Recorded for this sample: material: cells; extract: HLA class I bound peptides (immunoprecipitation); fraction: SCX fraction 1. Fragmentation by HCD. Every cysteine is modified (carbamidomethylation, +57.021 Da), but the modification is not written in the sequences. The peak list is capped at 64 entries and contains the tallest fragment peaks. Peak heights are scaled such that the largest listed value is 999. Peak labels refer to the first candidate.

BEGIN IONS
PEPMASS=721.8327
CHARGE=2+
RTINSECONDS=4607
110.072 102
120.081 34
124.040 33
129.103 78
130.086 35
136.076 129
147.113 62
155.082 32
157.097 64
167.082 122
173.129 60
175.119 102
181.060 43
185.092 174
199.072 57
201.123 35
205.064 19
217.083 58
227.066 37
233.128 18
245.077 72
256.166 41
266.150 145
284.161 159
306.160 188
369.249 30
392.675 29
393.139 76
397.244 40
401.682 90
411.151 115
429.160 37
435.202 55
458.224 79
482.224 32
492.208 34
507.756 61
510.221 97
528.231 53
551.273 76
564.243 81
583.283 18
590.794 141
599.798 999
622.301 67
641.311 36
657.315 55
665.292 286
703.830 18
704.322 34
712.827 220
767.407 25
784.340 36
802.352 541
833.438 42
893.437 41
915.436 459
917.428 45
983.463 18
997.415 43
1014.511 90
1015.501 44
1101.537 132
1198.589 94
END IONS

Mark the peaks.
599.798 [y10++], 802.352 [y6], 915.436 [y7], 665.292 [y5], 712.827 [p-H2O++], 306.160 [y2], 185.092 [int PS], 284.161 [int PSV], 266.150 [int PSV-H2O], 590.794 [y10-H2O++], 1101.537 [y9], 167.082 [int PS-H2O], 411.151 [b4-H2O], 175.119 [y1], 110.072 [imm H], 510.221 [b5-H2O], 1198.589 [y10], 401.682 [y6++], 1014.511 [y8], 564.243 [y4], 458.224 [y7++], 551.273 [y9++], 245.077 [b2], 157.097 [int PS-CO], 507.756 [y8++], 217.083 [a2], 435.202 [y3], 657.315 [y11++], 528.231 [b5], 397.244 [int PSVL], 429.160 [b4], 227.066 [b2-H2O], 641.311 [b6], 784.340 [y6-H2O], 392.675 [y6-H2O++]

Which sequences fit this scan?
{"Q(deam)DPSVLHTEEMR": "99%"}